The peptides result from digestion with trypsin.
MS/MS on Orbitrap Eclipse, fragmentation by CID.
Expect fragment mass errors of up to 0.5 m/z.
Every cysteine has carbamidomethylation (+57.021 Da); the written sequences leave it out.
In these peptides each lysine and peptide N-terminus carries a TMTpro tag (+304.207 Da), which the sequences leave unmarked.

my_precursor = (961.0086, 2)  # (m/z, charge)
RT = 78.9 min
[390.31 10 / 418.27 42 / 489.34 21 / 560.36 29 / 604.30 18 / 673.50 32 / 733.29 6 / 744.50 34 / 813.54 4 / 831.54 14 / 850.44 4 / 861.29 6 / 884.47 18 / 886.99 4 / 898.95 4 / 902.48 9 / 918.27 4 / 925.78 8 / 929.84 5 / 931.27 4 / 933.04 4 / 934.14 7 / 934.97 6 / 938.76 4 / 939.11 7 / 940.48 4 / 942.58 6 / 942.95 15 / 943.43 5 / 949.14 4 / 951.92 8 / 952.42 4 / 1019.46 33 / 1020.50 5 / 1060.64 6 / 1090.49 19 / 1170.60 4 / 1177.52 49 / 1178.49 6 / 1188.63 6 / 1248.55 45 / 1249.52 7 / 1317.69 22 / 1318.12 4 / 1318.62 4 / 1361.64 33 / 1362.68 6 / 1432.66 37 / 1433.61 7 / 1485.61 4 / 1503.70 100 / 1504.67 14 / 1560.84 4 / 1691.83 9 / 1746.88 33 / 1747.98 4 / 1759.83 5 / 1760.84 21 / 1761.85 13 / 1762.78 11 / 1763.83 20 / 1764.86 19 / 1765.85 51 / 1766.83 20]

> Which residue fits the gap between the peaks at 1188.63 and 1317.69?
Gap of 129.06 observed, consistent with residue mass 129.04 for glutamate (E).

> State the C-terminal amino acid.
Residue: arginine (R).

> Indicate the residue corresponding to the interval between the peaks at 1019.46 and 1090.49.
The peaks are 71.03 apart, matching alanine (A) with residue mass 71.04.

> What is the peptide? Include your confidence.
IAALASAGTQEWGADR, confident

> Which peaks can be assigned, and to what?
a1: 390.31
b1 or y4: 418.27
b2: 489.34
b3: 560.36
y5: 604.30
b4: 673.50
y6: 733.29
b5: 744.50
b6-H2O: 813.54
b6: 831.54
y7: 861.29
b7-H2O: 884.47
b7: 902.48
b8-NH3: 942.58
precursor-H2O 2+: 951.92
y9: 1019.46
y9 isotope: 1020.50
b9: 1060.64
y10: 1090.49
b10-H2O: 1170.60
y11: 1177.52
y11 isotope: 1178.49
b10: 1188.63
y12: 1248.55
y12 isotope: 1249.52
b11: 1317.69
y13: 1361.64
y13 isotope: 1362.68
y14: 1432.66
y14 isotope: 1433.61
y15-H2O: 1485.61
y15: 1503.70
y15 isotope: 1504.67
b13: 1560.84
b15: 1746.88
b15 isotope: 1747.98

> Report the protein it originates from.
D-hydantoinase (KY5_6703, A0A291QJ36), residues 30 to 45.